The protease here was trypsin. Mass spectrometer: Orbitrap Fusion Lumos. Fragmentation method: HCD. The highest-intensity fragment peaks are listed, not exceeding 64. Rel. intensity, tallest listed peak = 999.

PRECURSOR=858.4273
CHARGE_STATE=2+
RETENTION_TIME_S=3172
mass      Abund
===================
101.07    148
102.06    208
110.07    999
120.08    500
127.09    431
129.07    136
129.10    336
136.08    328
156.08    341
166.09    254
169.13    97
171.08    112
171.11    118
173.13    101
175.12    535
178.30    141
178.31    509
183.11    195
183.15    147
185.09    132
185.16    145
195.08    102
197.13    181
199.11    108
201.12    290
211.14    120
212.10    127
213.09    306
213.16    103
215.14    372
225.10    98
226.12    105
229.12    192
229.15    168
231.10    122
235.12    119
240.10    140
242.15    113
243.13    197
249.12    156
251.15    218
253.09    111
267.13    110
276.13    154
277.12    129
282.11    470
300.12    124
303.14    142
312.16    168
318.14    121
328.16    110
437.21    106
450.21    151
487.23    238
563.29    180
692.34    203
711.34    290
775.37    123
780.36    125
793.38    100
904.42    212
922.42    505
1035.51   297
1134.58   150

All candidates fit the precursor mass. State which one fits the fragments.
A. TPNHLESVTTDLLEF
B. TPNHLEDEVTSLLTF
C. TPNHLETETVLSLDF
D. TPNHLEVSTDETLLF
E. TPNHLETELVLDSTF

Option E: TPNHLETELVLDSTF.

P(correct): 99%
Marked peaks: 110.07 = imm H; 922.42 = b8; 120.08 = imm F; 1035.51 = b9; 166.09 = y1; 904.42 = b8-H2O; 102.06 = imm E; 692.34 = b6; 563.29 = b5; 249.12 = y2-H2O; 450.21 = b4; 1134.58 = b10; 775.37 = b7-H2O; 171.11 = a2; 267.13 = y2; 199.11 = b2; 793.38 = b7